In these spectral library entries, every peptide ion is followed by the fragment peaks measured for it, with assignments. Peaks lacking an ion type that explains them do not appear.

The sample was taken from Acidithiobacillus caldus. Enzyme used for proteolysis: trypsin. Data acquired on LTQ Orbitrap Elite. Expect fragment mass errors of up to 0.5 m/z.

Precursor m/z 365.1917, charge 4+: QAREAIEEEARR
'175.12','10' "y1"
'201.63','100' "y3++"
'266.18','14' "y4++"
'330.74','15' "y5++"
'360.75','83' "prec-H2O++++"
'390.77','18' "b7-H2O++"
'395.25','94' "y6++"
'451.81','29' "y7++"
'455.28','23' "b8-H2O++"
'519.83','51' "b9-H2O++"
'539.31','16' "b5-NH3"
'540.36','4' "b5-NH3 M+1"
Match confidence: 0.99

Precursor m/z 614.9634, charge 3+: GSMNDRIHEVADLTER
'304.14','3' "y2"
'395.17','14' "y10+++"
'456.19','34' "b8++"
'505.27','20' "b5"
'518.30','37' "y4"
'520.76','100' "b9++"
'561.31','47' "b10-H2O++ or y14-H2O+++"
'570.28','63' "b10++"
'596.84','96' "b11-H2O++"
'605.84','42' "b11++"
'633.35','37' "y5"
'663.33','40' "b12++"
'669.88','17' "y11++"
'704.39','58' "y6"
'705.39','18' "y6 M+1"
'784.40','19' "y13++"
'803.46','42' "y7"
'849.93','13' "y14++"
'911.47','11' "b8"
'932.52','26' "y8"
'933.45','10' "y8 M+1"
Match confidence: 0.99

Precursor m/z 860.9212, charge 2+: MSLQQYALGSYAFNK
'261.11','3' "y2"
'314.09','6' "b3-H2O"
'408.22','8' "y3"
'409.22','2' "y3 M+1"
'460.26','3' "b4"
'479.28','13' "y4"
'570.34','6' "b5-H2O"
'588.31','11' "b5"
'642.35','14' "y5"
'643.30','4' "y5 M+1"
'695.51','3' "y12++"
'729.39','26' "y6"
'733.34','6' "b6-H2O"
'751.39','14' "b6"
'751.89','7' "y13++"
'786.41','100' "y7"
'787.39','40' "y7 M+1"
'804.39','10' "b7-H2O"
'851.91','8' "prec-H2O++"
'899.47','40' "y8"
'900.45','16' "y8 M+1"
'917.48','9' "b8-H2O"
'935.48','24' "b8"
'936.49','12' "b8 M+1"
'970.54','50' "y9"
'971.51','25' "y9 M+1"
'992.46','14' "b9"
'993.53','3' "b9 M+1"
'1061.64','3' "b10-H2O"
'1062.47','4' "b10-NH3"
'1079.49','6' "b10"
'1080.58','4' "b10 M+1"
'1133.58','35' "y10"
'1134.49','15' "y10 M+1"
'1224.57','9' "b11-H2O"
'1242.57','6' "b11"
'1244.58','6' "y11-NH3"
'1261.63','14' "y11"
'1262.61','14' "y11 M+1"
'1295.65','3' "b12-H2O"
'1313.65','6' "b12"
'1389.70','4' "y12"
'1390.65','2' "y12 M+1"
'1443.66','2' "b13-NH3"
'1444.73','2' "b13-NH3 M+1"
'1460.72','4' "b13"
'1461.72','4' "b13 M+1"
Match confidence: 0.99

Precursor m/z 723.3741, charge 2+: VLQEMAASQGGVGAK
'213.04','2' "b2"
'275.11','14' "y3"
'341.19','6' "b3"
'374.19','15' "y4"
'431.20','14' "y5"
'470.20','10' "b4"
'488.25','59' "y6"
'601.26','36' "b5"
'608.29','27' "y13-H2O++"
'616.34','37' "y7"
'672.33','44' "b6"
'703.38','91' "y8"
'714.36','100' "prec-H2O++"
'743.41','49' "b7"
'774.42','54' "y9"
'812.42','16' "b8-H2O"
'830.41','26' "b8"
'845.44','73' "y10"
'846.34','4' "y10 M+1"
'940.50','15' "b9-H2O"
'958.46','30' "b9"
'976.54','29' "y11"
'1015.52','15' "b10"
'1072.53','9' "b11"
'1105.53','17' "y12"
'1143.56','2' "a12"
'1153.59','10' "b12-H2O"
'1171.56','47' "b12"
'1172.51','3' "b12 M+1"
'1228.58','15' "b13"
'1233.54','4' "y13"
'1299.72','8' "b14"
Match confidence: 0.99

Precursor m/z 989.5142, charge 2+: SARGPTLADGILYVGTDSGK
'291.06','4' "y3"
'315.08','2' "b3"
'406.16','4' "y4"
'407.14','1' "y4 M+1"
'441.26','2' "a5"
'507.26','5' "y5"
'564.27','27' "y6"
'565.26','3' "y6 M+1"
'570.22','3' "b6"
'645.27','4' "y7-H2O"
'663.37','15' "y7"
'664.32','3' "y7 M+1"
'683.42','6' "b7"
'754.40','5' "b8"
'826.40','33' "y8"
'827.37','7' "y8 M+1"
'869.48','100' "b9"
'870.44','22' "b9 M+1"
'939.49','20' "y9"
'980.53','30' "prec-H2O++"
'1039.62','24' "b11"
'1040.58','5' "b11 M+1"
'1109.59','65' "y11"
'1110.62','27' "y11 M+1"
'1124.74','8' "a12"
'1152.67','31' "b12"
'1153.63','13' "b12 M+1"
'1224.61','5' "y12"
'1225.62','2' "y12 M+1"
'1287.67','5' "a13"
'1315.72','24' "b13"
'1316.74','18' "b13 M+1"
'1386.82','11' "a14"
'1408.73','3' "y14"
'1414.75','37' "b14"
'1415.78','20' "b14 M+1"
'1471.70','3' "b15"
'1572.85','4' "b16"
'1663.83','3' "y17"
'1687.86','17' "b17"
'1688.75','5' "b17 M+1"
'1774.83','3' "b18"
'1775.82','2' "b18 M+1"
Match confidence: 0.99